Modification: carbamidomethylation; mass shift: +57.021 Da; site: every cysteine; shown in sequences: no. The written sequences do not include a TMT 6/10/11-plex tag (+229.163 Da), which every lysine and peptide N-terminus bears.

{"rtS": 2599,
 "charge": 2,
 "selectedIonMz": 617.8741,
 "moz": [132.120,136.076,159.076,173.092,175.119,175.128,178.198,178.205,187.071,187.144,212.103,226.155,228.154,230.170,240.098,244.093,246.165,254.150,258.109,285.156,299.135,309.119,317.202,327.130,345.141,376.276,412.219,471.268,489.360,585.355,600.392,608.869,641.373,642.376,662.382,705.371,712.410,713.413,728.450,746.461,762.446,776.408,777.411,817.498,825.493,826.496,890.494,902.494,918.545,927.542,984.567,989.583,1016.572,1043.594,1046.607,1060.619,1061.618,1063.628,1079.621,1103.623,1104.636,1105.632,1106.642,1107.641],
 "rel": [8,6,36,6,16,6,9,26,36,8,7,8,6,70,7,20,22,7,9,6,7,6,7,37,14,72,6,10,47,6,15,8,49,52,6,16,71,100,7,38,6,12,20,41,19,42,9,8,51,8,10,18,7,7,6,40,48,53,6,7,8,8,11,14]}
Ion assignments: y_1 (376.276), y_2 (489.360), y_4 (746.461), y_5 (817.498), y_6 (918.545), b_1 (317.202), y_3-NH3 (600.392), y_4-H2O (728.450), p-H2O 2+ (608.869), whole tag (230.170)
Top hit: STAEQLK
Match probability: 95%
Modifications: only the fixed ones
Cleavages seen: 5 of 6
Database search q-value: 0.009
Protein: Hmmr protein (Hmmr, Q8VDR2)
Position in protein: 408-414
Observed mass: 1233.734 Da
Stretches of unproven order: E4-Q5

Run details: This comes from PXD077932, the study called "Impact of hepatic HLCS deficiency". Organism(s): Mus musculus. The sample: run type: fraction series; material: liver; genotype: Hlcs floxed; time: 24 h fasted; tmt mix: eGFP-injected control and iCre-injected Hlcs liver knockout; fraction: 12. Enzyme: trypsin. MS instrument: Orbitrap Fusion Lumos | fragmentation: HCD.